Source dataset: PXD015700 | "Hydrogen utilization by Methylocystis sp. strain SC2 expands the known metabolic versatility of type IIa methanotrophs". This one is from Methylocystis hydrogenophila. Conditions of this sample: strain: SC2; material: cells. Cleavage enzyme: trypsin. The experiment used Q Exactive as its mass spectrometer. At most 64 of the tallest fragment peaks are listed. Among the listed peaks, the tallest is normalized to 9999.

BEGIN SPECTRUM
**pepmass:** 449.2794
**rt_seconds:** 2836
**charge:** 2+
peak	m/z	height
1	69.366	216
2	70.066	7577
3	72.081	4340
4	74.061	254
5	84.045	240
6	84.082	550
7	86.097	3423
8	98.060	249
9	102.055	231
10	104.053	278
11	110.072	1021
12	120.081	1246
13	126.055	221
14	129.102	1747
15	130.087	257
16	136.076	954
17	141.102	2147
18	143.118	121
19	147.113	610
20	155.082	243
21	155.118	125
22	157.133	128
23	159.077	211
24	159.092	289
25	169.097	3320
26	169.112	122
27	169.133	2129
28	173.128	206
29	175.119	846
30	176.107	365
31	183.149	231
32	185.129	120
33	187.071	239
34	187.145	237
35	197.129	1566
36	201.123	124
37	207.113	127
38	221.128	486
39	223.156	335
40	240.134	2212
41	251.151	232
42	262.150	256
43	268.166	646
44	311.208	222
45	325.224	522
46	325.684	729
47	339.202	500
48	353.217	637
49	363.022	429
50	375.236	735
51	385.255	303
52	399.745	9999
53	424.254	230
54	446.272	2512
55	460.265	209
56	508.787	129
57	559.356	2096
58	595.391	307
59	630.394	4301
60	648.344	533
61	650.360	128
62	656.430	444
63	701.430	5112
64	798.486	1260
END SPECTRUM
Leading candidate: VPAALAISR, probability 0.60 or VPAALALSR, probability 0.35
Leucine and isoleucine cannot be told apart here.
Precursor neutral mass: 896.544 Da
Marked peaks (best match):
- 399.745: y8(2+)
- 70.066: Imm-P
- 701.430: y7
- 72.081: Imm-V
- 630.394: y6
- 86.097: Imm-L/I
- 169.097: int(PA)
- 446.272: y4
- 240.134: int(PAA)
- 141.102: int(PA-CO)
- 169.133: a2
- 559.356: y5
- 197.129: b2
- 798.486: y8
- 175.119: y1
- 375.236: y3
- 268.166: b3
- 353.217: int(PAAL)
- 339.202: b4
- 262.150: y2
- 424.254: int(PAALA)
- 311.208: a4
- 173.128: int(IS-CO)
- 157.133: int(AL-CO)
- 201.123: int(IS)
- 185.129: int(AL)